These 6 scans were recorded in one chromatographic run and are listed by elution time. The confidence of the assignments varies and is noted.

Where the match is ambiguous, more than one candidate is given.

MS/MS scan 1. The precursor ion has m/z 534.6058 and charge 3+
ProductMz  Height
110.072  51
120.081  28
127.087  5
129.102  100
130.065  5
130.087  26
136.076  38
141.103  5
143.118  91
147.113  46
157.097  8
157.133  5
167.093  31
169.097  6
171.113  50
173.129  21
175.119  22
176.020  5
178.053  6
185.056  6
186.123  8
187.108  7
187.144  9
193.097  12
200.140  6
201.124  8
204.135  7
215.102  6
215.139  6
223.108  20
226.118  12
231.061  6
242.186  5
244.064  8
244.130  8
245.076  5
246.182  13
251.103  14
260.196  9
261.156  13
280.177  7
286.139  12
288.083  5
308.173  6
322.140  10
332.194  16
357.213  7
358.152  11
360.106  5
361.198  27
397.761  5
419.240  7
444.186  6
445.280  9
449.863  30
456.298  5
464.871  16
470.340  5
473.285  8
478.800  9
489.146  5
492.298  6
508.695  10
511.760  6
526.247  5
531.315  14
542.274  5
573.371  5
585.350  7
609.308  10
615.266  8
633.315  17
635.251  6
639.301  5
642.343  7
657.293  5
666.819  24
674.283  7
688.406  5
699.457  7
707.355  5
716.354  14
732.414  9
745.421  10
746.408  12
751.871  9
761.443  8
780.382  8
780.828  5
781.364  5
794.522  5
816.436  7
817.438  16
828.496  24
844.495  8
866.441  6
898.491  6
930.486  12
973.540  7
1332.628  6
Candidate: VAVDDEEVD(+57.02)KIANK
Conf.: moderate
Also possible: none
Fragment assignments: 147.113: y1 +K, 261.156: y2 +N, 332.194: y3 +A, 445.280: y4 +I, 573.371: y5 +K, 745.421: y6 +D(+57.02), 844.495: y7 +V, 973.540: y8 +E, 609.308: y10 2+ +DE, 1332.628: y11 +D, 666.819: y11 2+, 716.354: y12 2+ +V, 751.871: y13 2+ +A, 171.113: b2 +VA, 129.102: y1-H2O, 130.087: y1-NH3, 244.130: y2-NH3, 143.118: a2, 242.186: a3, 286.139: internal AVD, 360.106: internal DDE, 489.146: internal DDEE

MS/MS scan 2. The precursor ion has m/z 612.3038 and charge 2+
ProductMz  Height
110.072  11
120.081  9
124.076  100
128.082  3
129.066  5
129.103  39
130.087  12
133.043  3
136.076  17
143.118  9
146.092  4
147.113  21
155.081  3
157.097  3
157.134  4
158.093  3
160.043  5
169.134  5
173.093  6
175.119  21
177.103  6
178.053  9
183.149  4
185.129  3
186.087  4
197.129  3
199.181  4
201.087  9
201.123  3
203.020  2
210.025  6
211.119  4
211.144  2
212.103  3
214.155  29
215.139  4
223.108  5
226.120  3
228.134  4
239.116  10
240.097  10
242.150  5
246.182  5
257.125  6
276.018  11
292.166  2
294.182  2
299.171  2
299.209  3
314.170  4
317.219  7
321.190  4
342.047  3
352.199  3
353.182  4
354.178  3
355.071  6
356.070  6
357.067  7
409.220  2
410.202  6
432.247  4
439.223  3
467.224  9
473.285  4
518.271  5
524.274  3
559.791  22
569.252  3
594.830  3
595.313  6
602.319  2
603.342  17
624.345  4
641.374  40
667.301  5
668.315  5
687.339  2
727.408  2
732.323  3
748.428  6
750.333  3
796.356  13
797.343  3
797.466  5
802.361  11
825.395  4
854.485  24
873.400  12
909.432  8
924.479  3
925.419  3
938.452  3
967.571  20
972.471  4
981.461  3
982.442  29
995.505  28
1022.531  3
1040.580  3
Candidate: AEIIEAEYER via the M+1 peak
Conf.: moderate
Also possible: none
Fragment assignments: 175.119: y1 +R, 467.224: y3 +YE, 667.301: y5 +AE, 796.356: y6 +E, 909.432: y7 +I, 1022.531: y8 +I, 201.087: b2 +AE, 314.170: b3 +I, 158.093: y1-NH3, 173.093: a2, 136.076: imm. Y

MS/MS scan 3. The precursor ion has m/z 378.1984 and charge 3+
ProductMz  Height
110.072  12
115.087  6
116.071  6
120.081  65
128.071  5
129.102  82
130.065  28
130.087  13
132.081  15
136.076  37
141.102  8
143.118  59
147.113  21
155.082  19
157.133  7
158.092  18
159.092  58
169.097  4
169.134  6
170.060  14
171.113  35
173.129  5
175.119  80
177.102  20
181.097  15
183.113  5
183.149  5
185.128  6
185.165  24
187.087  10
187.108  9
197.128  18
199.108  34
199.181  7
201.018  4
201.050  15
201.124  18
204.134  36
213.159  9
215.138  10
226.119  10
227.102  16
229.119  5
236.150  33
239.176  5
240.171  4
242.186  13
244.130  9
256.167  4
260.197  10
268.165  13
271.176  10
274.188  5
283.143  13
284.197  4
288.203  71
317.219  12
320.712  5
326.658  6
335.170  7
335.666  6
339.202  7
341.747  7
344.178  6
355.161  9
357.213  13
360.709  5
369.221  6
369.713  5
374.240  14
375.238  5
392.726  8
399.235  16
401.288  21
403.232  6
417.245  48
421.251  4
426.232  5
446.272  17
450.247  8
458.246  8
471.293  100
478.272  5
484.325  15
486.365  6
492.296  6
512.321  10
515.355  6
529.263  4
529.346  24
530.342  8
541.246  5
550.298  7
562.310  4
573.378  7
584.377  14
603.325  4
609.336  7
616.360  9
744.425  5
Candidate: KDIDGWEIR via the M+1 peak
Conf.: very high
Also possible: none
Mods: none
Fragment assignments: 175.119: y1 +R, 288.203: y2 +I, 417.245: y3 +E, 603.325: y4 +W, 244.130: b2 +KD, 357.213: b3 +I, 529.263: b5 +DG, 158.092: y1-NH3, 271.176: y2-NH3, 399.235: y3-H2O, 226.119: b2-H2O, 227.102: b2-NH3, 339.202: b3-H2O, 159.092: imm. W

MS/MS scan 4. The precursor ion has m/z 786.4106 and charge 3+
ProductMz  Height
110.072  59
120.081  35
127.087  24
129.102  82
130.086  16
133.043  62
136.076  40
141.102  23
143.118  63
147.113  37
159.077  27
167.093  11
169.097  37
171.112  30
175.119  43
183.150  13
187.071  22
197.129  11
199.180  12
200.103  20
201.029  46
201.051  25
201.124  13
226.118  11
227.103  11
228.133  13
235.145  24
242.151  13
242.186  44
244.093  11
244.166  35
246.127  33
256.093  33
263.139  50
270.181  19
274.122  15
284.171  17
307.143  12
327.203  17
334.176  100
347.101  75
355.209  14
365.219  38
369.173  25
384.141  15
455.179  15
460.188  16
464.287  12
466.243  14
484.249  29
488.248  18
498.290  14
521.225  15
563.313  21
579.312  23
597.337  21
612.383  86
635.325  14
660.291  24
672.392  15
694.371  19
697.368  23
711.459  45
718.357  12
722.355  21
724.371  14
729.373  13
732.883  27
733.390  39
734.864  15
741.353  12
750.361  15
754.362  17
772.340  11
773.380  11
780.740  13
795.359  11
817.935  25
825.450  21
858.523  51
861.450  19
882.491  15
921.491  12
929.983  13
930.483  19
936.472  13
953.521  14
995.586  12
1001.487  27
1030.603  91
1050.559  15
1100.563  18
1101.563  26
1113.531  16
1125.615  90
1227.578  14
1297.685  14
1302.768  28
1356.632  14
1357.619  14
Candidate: AVAQQHSPADLENHFVPLVQR via the M+1 peak
Conf.: very high
Also possible: none
Mods: none
Fragment assignments: 175.119: y1 +R, 612.383: y5, 711.459: y6 +V, 858.523: y7 +F, 995.586: y8 +H, 498.290: y8 2+, 817.935: y14 2+, 861.450: y15 2+ +S, 929.983: y16 2+ +H, 729.373: y19 3+ +AQQ, 171.112: b2 +AV, 242.151: b3 +A, 635.325: b6 +QQH, 722.355: b7 +S, 143.118: a2, 110.072: imm. H, 120.081: imm. F, 930.483: y16 2+ 13C

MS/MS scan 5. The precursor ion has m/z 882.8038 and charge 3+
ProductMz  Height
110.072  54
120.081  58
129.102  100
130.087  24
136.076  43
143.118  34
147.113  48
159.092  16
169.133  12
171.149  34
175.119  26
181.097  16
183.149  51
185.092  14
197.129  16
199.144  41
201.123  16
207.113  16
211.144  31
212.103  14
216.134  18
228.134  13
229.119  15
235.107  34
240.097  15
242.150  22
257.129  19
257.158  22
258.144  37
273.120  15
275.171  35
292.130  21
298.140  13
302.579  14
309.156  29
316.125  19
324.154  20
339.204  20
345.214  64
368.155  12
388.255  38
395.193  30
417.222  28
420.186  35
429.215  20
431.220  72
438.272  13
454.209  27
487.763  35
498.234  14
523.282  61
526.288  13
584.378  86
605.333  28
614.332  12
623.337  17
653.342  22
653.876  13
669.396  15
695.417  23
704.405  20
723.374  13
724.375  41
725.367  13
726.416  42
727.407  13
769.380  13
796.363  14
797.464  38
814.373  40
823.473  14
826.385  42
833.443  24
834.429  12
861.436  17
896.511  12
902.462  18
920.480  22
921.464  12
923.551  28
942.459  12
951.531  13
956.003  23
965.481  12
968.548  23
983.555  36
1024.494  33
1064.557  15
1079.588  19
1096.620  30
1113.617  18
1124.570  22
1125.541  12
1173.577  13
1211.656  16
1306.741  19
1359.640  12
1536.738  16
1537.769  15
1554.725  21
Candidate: FSGQPPEAPIVESPIQQQQPVIQK via the M+1 peak
Conf.: very high
Also possible: none
Mods: none
Fragment assignments: 147.113: y1 +K, 275.171: y2 +Q, 388.255: y3 +I, 584.378: y5 +PV, 968.548: y8 +QQQ, 1096.620: y9 +Q, 1306.741: y11 +PI, 653.876: y11 2+, 1113.617: y20 2+, 833.443: y23 3+ +SGQ, 235.107: b2 +FS, 292.130: b3 +G, 420.186: b4 +Q, 814.373: b8, 1024.494: b10 +PI, 129.102: y1-H2O, 130.087: y1-NH3, 258.144: y2-NH3, 695.417: y6-NH3, 823.473: y7-NH3, 951.531: y8-NH3, 1079.588: y9-NH3, 796.363: b8-H2O, 207.113: a2, 273.120: internal SGQ, 298.140: internal PEA, 324.154: internal PPE, 339.204: internal PIQ, 395.193: internal PPEA, 438.272: internal QPVI, 526.288: internal PIVES, 605.333: internal PPEAPI, 623.337: internal PIVESP, 723.374: internal PIQQQQ, 120.081: imm. F, 724.375: internal PIQQQQ 13C

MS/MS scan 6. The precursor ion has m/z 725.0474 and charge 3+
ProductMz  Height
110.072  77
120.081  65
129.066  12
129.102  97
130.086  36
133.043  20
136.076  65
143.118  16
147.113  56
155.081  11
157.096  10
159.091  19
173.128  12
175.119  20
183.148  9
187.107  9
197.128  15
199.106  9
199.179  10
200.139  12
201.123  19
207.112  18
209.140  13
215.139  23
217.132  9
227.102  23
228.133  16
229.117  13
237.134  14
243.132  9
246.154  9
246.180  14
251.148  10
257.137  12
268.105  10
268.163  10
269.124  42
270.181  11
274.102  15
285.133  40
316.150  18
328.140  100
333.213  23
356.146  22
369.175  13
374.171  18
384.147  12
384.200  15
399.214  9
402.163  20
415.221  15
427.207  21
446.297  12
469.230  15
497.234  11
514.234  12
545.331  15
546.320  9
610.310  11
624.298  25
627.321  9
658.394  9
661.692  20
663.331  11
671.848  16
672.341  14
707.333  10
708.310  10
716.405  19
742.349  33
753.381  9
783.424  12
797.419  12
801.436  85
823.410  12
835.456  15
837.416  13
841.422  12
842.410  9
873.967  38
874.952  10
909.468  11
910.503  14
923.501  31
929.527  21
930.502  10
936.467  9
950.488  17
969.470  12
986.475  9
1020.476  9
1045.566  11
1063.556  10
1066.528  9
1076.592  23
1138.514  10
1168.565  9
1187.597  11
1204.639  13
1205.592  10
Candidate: (+43.01)-FHVSLDVQQFKPEEISVK
Conf.: high
Also possible: none
Mods: carbamylation on the N-terminus
Fragment assignments: 147.113: y1 +K, 246.180: y2 +V, 333.213: y3 +S, 446.297: y4 +I, 801.436: y7 +PEE, 929.527: y8 +K, 1076.592: y9 +F, 1204.639: y10 +Q, 716.405: y12 2+ +VQ, 873.967: y15 2+ +SLD, 923.501: y16 2+ +V, 661.692: y17 3+ +H, 328.140: b2 +(+43.01)-FH, 427.207: b3 +V, 514.234: b4 +S, 627.321: b5 +L, 742.349: b6 +D, 841.422: b7 +V, 969.470: b8 +Q, 129.102: y1-H2O, 130.086: y1-NH3, 215.139: y4-NH3 2+, 783.424: y7-H2O, 823.410: b7-H2O, 399.214: a3, 316.150: internal SLD, 356.146: internal PEE, 469.230: internal PEEI, 110.072: imm. H, 120.081: imm. F

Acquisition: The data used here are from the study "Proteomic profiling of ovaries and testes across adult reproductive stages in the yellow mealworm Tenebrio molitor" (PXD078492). The sample was obtained from Tenebrio molitor. The study profiles the proteomes of adult yellow mealworm gonads to follow reproductive ageing. Ovaries and testes were taken from one eclosion cohort at 1, 20 and 50 days after eclosion: newly emerged adults, peak oviposition and post-peak. Protein cleavage by trypsin. Peptides were fragmented with HCD and the spectra were recorded on Q Exactive HF.